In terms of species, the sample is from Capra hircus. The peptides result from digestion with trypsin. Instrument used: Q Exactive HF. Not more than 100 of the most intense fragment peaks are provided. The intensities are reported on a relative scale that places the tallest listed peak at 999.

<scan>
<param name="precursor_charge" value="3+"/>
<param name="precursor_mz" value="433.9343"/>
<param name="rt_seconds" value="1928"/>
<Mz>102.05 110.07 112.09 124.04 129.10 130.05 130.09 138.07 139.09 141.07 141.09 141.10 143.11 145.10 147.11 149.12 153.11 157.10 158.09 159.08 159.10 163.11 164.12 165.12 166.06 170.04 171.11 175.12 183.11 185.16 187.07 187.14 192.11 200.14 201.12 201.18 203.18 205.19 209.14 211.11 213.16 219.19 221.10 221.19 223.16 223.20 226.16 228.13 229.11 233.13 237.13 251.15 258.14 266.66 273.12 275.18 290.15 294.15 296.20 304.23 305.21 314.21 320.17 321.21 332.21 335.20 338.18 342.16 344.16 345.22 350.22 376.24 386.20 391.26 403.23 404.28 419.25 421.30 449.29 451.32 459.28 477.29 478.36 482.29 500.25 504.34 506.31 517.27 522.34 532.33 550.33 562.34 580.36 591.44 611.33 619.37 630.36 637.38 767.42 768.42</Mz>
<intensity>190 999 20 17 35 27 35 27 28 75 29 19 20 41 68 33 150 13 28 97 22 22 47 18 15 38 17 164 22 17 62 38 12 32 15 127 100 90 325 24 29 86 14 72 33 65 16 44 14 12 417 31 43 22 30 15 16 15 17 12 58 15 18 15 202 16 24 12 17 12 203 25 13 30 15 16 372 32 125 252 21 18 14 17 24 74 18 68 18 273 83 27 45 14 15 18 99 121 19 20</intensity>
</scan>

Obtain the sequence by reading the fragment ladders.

Since the precursor at m/z 433.9343 has charge 3+, its neutral mass is 1298.781 Da.

y ions read from the C-terminal end; the starting point is water plus a proton (19.018):
y1 451.32: +432.30 = K(+304.21)
y2 580.36: +129.04 = E
y3 637.38: +57.02 = G
Gap from the last y ion to MH+: 662.41 = a stretch that the mass alone does not identify

From a start of one proton (1.007), the b ions read from the N-terminal end:
b2 237.13: +236.12 = perhaps H + V (order unknown)
b3 350.22: +113.09 = L/I
b4 449.29: +99.07 = V
b5 550.33: +101.04 = T

Joining the ladders at b 550.33 and y 637.38: 113.09 = L/I

These singly charged ions give only part of the sequence: [gap 236.12]LVTLGEK(itraq8). I and L are not distinguished.

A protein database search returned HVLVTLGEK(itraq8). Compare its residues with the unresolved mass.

HV accounts for the 236.12 gap (calc. 236.127).
Calculated mass 1298.786 Da; observed 1298.781 Da.

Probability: 99%
Fragment matches: 102.05 = E immonium, 110.07 = H immonium, 159.08 = int(GE-CO), 171.11 = int(LG), 183.11 = int(VT-H2O), 185.16 = int(VL-CO), 187.07 = int(GE), 201.12 = int(VT), 209.14 = a2, 213.16 = int(VL), 226.16 = y1²⁺, 237.13 = b2, 266.66 = b5-H2O²⁺, 296.20 = int(LVT-H2O), 314.21 = int(LVT), 332.21 = b6²⁺, 350.22 = b3, 449.29 = b4, 451.32 = y1, 522.34 = a5, 532.33 = y7²⁺, 550.33 = b5, 562.34 = y2-H2O, 580.36 = y2, 619.37 = y3-H2O, 637.38 = y3